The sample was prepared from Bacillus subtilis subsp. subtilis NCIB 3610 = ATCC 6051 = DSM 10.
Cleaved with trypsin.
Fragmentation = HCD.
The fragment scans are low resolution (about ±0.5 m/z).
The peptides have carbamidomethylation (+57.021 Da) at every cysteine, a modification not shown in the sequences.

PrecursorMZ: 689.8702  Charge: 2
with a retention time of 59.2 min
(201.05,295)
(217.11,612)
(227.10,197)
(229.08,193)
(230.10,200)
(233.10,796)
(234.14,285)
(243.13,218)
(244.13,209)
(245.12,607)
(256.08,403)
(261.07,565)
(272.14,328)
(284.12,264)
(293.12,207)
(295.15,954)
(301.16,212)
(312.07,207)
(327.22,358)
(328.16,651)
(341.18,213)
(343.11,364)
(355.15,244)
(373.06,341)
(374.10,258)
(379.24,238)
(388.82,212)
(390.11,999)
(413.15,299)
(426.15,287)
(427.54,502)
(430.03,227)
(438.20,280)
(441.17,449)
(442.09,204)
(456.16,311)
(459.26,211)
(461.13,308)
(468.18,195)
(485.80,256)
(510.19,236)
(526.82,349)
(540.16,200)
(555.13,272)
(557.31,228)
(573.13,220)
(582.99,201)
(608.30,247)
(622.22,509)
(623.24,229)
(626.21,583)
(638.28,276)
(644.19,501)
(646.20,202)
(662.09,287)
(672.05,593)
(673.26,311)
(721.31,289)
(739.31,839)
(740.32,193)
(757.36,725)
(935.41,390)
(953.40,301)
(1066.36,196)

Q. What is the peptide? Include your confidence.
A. AIAAETSLPVMLY
Chance of being right: 0.99
Not ruled out: none found

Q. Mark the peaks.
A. y2 at 295.15, y3 at 426.15, y5 at 622.22, b3 at 256.08, b4 at 327.22, b5 at 456.16, b6 at 557.31, b7 at 644.19, b8 at 757.36, b10 at 953.40, b5-H2O at 438.20, b7-H2O at 626.21, b8-H2O at 739.31, b10-H2O at 935.41, y5 M+1 at 623.24, b8-H2O M+1 at 740.32

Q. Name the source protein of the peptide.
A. 4-hydroxy-tetrahydrodipicolinate synthase (dapA, Q04796), residues 122 to 134.

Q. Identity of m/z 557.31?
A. m/z 557.31 is b6: the first 6 residues (AIAAET), charge 1+.